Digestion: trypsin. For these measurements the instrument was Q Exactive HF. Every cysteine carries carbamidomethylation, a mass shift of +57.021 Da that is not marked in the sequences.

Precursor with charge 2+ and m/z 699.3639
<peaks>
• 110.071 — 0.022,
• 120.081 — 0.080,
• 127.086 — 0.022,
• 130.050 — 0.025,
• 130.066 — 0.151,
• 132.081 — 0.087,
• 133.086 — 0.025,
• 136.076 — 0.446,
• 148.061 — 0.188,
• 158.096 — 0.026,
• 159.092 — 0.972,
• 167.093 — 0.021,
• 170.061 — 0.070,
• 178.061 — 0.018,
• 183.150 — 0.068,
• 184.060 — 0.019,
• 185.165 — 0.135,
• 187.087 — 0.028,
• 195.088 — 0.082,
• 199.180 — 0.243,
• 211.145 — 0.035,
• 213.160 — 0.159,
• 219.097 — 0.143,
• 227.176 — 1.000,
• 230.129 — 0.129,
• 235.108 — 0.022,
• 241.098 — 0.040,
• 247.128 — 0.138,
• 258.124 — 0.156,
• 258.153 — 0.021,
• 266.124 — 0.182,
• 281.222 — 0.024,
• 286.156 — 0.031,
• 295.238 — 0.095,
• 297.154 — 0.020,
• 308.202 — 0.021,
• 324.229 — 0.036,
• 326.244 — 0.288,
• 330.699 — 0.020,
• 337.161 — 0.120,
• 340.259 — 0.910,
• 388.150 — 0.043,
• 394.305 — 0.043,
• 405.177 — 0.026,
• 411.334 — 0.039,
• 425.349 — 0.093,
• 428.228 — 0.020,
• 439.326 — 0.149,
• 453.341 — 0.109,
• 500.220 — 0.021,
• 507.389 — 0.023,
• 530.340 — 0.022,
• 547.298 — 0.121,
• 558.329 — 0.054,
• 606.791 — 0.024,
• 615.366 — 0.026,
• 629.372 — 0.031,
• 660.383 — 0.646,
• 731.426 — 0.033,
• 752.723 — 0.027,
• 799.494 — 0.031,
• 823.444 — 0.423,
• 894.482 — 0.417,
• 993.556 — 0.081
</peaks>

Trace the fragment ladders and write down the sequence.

Precursor m/z 699.3639 at 2+ works out to 1396.713 Da neutral mass.

From a start of water plus a proton (19.018), the y ions read from the C-terminal end:
y1 148.061: +129.043 = E
y2 219.097: +71.036 = A
y3 405.177: +186.080 = W
MH+ exceeds the last y ion by 992.54, corresponding to an open gap

b ladder from the N-terminus, baseline proton = 1.007:
b2 195.088: +194.081 = a gap, perhaps G + H
b3 266.124: +71.036 = A
b4 337.161: +71.037 = A
b6 547.298: +210.137 = a gap, perhaps L/I + P
b7 660.383: +113.085 = L/I
b8 823.444: +163.061 = Y
b9 894.482: +71.038 = A
b10 993.556: +99.074 = V
MH+ minus water minus the last b ion: 386.15 = an open gap

From these steps alone: [194.081 Da]AA[210.137 Da]LYAVWAE. Mass does not tell L from I, so L stands for either.

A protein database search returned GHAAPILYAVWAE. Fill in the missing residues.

The gap of 194.081 is GH, calculated 194.080.
The gap of 210.137 is PI, calculated 210.137.
Total: 1396.714 Da calculated, 1396.713 Da from the precursor.

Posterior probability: 99%
Labelled peaks:
  227.176 internal IL
  159.092 imm(W)
  660.383 b7
  136.076 imm(Y)
  823.444 b8
  894.482 b9
  199.180 internal IL-CO
  148.061 y1
  266.124 b3
  258.124 internal WA
  219.097 y2
  230.129 internal WA-CO
  547.298 b6
  337.161 b4
  195.088 b2
  993.556 b10
  183.150 internal PI-CO
  558.329 internal PILYA
  324.229 internal PIL
  211.145 internal PI
  286.156 internal VW
  405.177 y3
  130.050 y1-H2O
  235.108 internal YA
  110.071 imm(H)
  167.093 a2
  428.228 internal AVWA
  330.699 b7(2+)